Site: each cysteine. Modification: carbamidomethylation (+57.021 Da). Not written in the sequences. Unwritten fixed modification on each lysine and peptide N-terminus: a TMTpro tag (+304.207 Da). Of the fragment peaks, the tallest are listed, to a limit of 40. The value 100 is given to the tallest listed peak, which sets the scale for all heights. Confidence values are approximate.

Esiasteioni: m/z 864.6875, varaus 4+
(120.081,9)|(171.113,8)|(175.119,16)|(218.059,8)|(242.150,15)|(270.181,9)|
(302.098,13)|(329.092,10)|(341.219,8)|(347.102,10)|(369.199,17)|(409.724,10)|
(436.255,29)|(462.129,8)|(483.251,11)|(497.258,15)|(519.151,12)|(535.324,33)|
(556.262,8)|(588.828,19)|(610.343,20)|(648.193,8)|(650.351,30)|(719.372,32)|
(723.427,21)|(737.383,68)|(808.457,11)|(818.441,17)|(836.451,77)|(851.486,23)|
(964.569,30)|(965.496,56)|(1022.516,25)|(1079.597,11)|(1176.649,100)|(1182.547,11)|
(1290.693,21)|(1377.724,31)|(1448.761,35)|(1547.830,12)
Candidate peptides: {"MVN[Deamidated]SVEGCADDALAGLVASNPDLQLLQGHR": "almost certain"}
Calculated monoisotopic mass: 3454.7145 Da | Matched intensity: 94% | From protein: Triokinase/FMN cyclase (Tkfc, Q8VC30) | Protein positions: 6-35
Ions assigned:
y10	1176.649
b5	836.451
b4	737.383
b6	965.496
y13	1448.761
b2	535.324
b4-H2O	719.372
y12	1377.724
y8	964.569
b3	650.351
b1	436.255
b7	1022.516
y7	851.486
y6	723.427
y11	1290.693
y5	610.343
y10²⁺	588.828
y3	369.199
b5-H2O	818.441
y1	175.119
internal-LQ	242.150
y4	497.258
internal-ADD	302.098
y14	1547.830
b8	1182.547
a5	808.457
y9	1079.597
internal-EGC	347.102
internal-EGC-H2O	329.092
internal-GLV	270.181
internal-GC	218.059
internal-AGLV	341.219
internal-CADD	462.129
internal-GL	171.113

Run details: Organisms in this study: Acyrthosiphon pisum and Mus musculus. The sample: material: tissue membrane protein fraction (pooled TMT mix of six tissues); tmt channels: kidney, heart, brain, liver, brown adipose tissue, white adipose tissue (2 replicates each), tissue mixture; extract: SDC-ACE enriched de-palmitoylated peptides; method: TMTpro labelling, high pH RP fractionation, Orbitrap Exploris 480, HCD; fraction: high pH fraction 04. Digestion was done with trypsin. Peptide fragmentation: HCD.